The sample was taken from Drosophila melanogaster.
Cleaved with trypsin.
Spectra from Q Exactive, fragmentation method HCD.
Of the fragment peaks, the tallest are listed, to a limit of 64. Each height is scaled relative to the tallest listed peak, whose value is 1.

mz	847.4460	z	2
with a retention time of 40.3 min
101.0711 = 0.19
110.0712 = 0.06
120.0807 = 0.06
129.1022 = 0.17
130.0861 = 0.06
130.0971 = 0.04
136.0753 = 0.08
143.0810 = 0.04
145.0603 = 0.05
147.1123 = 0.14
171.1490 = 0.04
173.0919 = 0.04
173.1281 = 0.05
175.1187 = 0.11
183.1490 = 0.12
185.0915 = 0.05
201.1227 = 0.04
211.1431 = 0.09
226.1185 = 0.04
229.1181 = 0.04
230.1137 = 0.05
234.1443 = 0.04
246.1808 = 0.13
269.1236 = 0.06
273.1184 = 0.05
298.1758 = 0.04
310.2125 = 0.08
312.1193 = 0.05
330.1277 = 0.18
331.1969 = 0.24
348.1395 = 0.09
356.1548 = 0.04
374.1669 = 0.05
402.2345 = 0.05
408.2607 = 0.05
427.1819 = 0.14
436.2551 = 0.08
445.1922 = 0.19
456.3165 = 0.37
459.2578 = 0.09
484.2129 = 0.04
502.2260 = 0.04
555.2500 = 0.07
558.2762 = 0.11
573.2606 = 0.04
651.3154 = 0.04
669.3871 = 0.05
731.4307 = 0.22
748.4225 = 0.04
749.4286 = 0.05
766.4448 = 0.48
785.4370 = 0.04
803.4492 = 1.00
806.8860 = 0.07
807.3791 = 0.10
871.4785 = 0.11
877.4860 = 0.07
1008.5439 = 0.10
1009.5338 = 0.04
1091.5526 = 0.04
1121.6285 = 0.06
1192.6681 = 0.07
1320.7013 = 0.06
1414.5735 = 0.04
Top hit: SGQTGAALNQPPLGAPSK (prob. 99%)
Mods: none
Chemical formula: C72H120N22O25
Mass error: -1.2 ppm
Intensity explained: 35%
Bond coverage: 13 of 17
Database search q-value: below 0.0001
Taxon: Drosophila melanogaster
Ion assignments: 766.4448 = y8, 331.1969 = y3, 101.0711 = Imm-Q, 129.1022 = y1-18, 147.1123 = y1, 1008.5439 = y10, 459.2578 = y5, 436.2551 = internal QPPL, 1192.6681 = y12, 555.2500 = b7-18, 1121.6285 = y11, 130.0861 = y1-17, 273.1184 = b3, 669.3871 = y7, 145.0603 = b2, 230.1137 = internal TGA, 402.2345 = y4, 374.1669 = b4, 226.1185 = internal GAP, 484.2129 = b6-18, 573.2606 = b7, 234.1443 = y2, 502.2260 = b6, 356.1548 = b4-18